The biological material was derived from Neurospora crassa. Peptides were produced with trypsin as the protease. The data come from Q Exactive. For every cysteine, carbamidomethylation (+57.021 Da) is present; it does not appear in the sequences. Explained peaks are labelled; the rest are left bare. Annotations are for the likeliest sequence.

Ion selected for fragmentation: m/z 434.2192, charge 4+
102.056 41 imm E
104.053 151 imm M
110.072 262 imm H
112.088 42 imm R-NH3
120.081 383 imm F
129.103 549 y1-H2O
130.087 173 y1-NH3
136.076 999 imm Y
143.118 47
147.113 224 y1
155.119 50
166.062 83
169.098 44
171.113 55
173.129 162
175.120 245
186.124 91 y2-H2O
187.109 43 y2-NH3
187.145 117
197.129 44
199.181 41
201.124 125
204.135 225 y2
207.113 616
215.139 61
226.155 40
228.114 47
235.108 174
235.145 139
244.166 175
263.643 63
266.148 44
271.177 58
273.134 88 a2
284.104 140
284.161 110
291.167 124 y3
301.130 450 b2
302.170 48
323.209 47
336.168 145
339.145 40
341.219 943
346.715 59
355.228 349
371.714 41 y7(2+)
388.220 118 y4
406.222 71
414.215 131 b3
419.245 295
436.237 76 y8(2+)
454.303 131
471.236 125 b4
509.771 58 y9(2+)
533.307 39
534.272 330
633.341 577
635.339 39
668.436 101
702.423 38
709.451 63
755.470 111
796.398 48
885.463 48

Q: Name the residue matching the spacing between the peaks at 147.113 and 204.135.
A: The match is glycine (G): gap 57.022, residue mass 57.021.

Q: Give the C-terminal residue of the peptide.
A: Lysine (K)

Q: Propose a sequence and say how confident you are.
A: YHLGMNFERPTPSGK (prob. 90%)

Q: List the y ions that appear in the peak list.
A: y1, y2, y3, y4, y7, y8 and y9.

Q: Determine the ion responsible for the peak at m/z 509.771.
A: The peak at m/z 509.771 is assigned to y9(2+), which represents the last 9 residues (FERPTPSGK), charge 2+.